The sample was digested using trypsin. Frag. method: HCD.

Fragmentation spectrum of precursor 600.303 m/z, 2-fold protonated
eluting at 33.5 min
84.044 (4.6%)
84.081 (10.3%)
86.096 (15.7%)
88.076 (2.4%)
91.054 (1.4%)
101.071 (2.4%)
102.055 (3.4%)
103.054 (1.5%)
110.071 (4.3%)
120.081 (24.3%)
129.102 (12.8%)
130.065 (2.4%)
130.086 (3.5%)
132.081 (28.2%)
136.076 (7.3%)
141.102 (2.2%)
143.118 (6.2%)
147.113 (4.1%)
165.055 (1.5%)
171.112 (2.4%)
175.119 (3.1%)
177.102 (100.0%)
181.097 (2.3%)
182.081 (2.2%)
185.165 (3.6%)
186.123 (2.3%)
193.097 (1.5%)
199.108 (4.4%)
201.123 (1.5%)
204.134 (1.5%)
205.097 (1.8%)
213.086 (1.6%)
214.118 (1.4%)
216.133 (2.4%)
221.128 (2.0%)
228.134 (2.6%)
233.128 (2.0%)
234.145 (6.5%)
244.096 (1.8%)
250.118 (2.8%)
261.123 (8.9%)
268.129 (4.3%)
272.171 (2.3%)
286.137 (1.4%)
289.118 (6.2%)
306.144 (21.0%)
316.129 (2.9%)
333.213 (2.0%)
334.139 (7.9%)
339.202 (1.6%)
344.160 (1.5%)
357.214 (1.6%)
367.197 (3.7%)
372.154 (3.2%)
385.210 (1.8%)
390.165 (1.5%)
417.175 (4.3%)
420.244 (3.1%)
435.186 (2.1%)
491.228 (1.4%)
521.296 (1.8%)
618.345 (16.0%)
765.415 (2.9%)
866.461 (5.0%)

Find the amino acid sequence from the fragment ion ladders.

Precursor m/z 600.303, charge 2+, neutral mass 1198.591 Da.

The y series is read from the C-terminus and starts from water plus a proton (19.018):
y1 147.113: +128.095 = K
y2 234.145: +87.032 = S
y3 333.213: +99.068 = V
y4 420.244: +87.031 = S
y5 521.296: +101.052 = T
y6 618.345: +97.049 = P
y7 765.415: +147.070 = F
y8 866.461: +101.046 = T
Interval from the last y ion to the full peptide (MH+): 333.14 = a gap that could be F + W

b series | from N-terminus | start H+ (1.007):
b1 205.097: +204.090 = F with the terminal +57.02
b2 334.139: +129.042 = E
b3 435.186: +101.047 = T

We match the spectrum to (+57.02)-FETFPTSVSK, calculated mass 1198.587 Da.

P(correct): 85%
Ions assigned:
147.11 y1
234.15 y2
333.21 y3
420.24 y4
521.30 y5
618.35 y6
765.42 y7
866.46 y8
205.10 b1
334.14 b2
435.19 b3
129.10 y1-18
130.09 y1-17
216.13 y2-18
316.13 b2-18
417.18 b3-18
177.10 a1
306.14 a2
171.11 int. PT-28
181.10 int. PT-18
199.11 int. PT
268.13 int. PTS-18
286.14 int. PTS
385.21 int. PTSV
84.04 imm(E-18)
84.08 imm(K-17)
102.06 imm(E)
120.08 imm(F)